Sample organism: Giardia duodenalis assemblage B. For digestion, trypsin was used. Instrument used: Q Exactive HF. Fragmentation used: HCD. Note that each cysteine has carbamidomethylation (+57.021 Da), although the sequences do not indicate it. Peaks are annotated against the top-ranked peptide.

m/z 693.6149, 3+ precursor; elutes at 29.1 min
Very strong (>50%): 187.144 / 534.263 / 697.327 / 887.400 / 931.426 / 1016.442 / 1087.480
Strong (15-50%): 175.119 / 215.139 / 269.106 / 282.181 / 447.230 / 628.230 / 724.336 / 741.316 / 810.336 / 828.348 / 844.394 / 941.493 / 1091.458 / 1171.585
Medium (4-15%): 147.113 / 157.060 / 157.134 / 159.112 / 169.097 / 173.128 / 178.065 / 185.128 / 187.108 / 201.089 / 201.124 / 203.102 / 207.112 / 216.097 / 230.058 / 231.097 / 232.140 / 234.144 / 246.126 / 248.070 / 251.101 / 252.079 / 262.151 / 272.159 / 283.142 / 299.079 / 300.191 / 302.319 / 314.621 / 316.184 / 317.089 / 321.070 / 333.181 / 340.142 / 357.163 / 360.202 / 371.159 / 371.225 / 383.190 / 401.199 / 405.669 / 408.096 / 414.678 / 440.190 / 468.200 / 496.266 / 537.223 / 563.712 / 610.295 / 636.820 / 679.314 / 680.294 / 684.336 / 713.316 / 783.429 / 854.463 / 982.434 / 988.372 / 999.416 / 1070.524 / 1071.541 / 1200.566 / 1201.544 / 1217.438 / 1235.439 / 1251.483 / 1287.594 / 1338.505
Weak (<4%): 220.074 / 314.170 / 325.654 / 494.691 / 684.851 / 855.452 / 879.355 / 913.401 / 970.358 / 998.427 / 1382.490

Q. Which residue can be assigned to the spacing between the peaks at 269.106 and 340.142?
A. The residue matching the gap of 71.036 is alanine (A), residue mass 71.037.

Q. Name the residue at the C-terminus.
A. R, that is, arginine.

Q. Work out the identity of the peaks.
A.
y6	697.327
y5	534.263
y8	931.426
y7	844.394
y9	1091.458
y4	447.230
b6	628.230
b7	741.316
b2	269.106
b8-H2O	810.336
b8	828.348
y1	175.119
y10	1251.483
b5	468.200
y2	232.140
internal-LS-CO	173.128
internal-SC	248.070
internal-LS	201.124
b8²⁺	414.678
b9	988.372
b11-H2O	1217.438
b7²⁺	371.159
y6-H2O	679.314
y11	1338.505
y3	360.202
b3	340.142
b11	1235.439
b6²⁺	314.621
y9-H2O²⁺	537.223
internal-CC	321.070
a7	713.316
internal-SC-H2O	230.058
b8-H2O²⁺	405.669
internal-SQ	216.097
y6-NH3	680.294
internal-YS	251.101
b12	1382.490
internal-SC-CO	220.074
b9-H2O	970.358
b9²⁺	494.691

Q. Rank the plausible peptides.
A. MHAGACLSCCSFYSSQGR, 99%

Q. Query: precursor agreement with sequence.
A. m/z (calc) = 693.6148; error = +0.1 ppm.

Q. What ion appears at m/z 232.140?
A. For m/z 232.140, the assignment is y2: the last 2 residues (GR), charge 1+.